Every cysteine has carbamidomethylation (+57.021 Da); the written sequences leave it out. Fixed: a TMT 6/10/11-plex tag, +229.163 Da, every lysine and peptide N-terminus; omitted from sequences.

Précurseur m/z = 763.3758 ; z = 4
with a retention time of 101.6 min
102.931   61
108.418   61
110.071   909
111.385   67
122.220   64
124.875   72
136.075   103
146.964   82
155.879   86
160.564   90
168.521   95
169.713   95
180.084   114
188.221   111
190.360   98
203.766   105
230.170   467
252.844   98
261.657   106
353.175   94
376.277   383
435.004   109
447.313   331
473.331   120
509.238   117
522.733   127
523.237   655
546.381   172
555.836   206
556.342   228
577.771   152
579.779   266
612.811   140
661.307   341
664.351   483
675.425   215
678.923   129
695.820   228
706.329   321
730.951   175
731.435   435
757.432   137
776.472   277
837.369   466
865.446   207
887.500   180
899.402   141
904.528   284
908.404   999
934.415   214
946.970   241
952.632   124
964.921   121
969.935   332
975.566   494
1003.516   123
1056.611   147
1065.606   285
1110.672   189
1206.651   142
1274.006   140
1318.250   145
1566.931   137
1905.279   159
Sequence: SEMEMAHLYSLCDAAHAQTEVAK (99%)
Modifications: only the fixed ones; Monoisotopic mass: 3049.4713 Da; Error: +0.9 ppm; Bonds covered: 15 of 22; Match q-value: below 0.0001; Source protein: Translocase of outer mitochondrial membrane 70 (TOMM70, A0ABI7X7H0); Protein positions: 578-600; Protein's organism: Felis catus; Precursor neutral mass: 3049.474 Da
Assigned peaks:
102.931   61 (unassigned)
108.418   61 (unassigned)
110.071   909 (imm(H))
111.385   67 (unassigned)
122.220   64 (unassigned)
124.875   72 (unassigned)
136.075   103 (imm(Y))
146.964   82 (unassigned)
155.879   86 (unassigned)
160.564   90 (unassigned)
168.521   95 (unassigned)
169.713   95 (unassigned)
180.084   114 (unassigned)
188.221   111 (unassigned)
190.360   98 (unassigned)
203.766   105 (unassigned)
230.170   467 (whole tag)
252.844   98 (unassigned)
261.657   106 (unassigned)
353.175   94 (unassigned)
376.277   383 (y1)
435.004   109 (unassigned)
447.313   331 (y2)
473.331   120 (unassigned)
509.238   117 (unassigned)
522.733   127 (unassigned)
523.237   655 (b7++)
546.381   172 (y3)
555.836   206 (unassigned)
556.342   228 (unassigned)
577.771   152 (unassigned)
579.779   266 (b8++)
612.811   140 (unassigned)
661.307   341 (b9++)
664.351   483 (unassigned)
675.425   215 (y4)
678.923   129 (unassigned)
695.820   228 (b10-H2O++)
706.329   321 (b4)
730.951   175 (unassigned)
731.435   435 (unassigned)
757.432   137 (unassigned)
776.472   277 (y5)
837.369   466 (b5)
865.446   207 (y14++)
887.500   180 (y6-NH3)
899.402   141 (unassigned)
904.528   284 (y6)
908.404   999 (b6)
934.415   214 (b14++)
946.970   241 (y15++)
952.632   124 (unassigned)
964.921   121 (unassigned)
969.935   332 (b15++)
975.566   494 (y7)
1003.516   123 (y16++)
1056.611   147 (unassigned)
1065.606   285 (unassigned)
1110.672   189 (unassigned)
1206.651   142 (unassigned)
1274.006   140 (unassigned)
1318.250   145 (unassigned)
1566.931   137 (unassigned)
1905.279   159 (unassigned)

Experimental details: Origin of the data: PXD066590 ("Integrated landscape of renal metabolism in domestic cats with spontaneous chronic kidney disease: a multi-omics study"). The biological material was derived from Felis catus. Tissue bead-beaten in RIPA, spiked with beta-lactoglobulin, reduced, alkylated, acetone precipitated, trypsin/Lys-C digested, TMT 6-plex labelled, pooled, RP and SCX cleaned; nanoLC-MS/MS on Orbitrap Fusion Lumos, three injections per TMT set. Recorded for this sample: material: kidney medulla. The proteins underwent trypsin digestion. The peptides were measured on Orbitrap Fusion Lumos.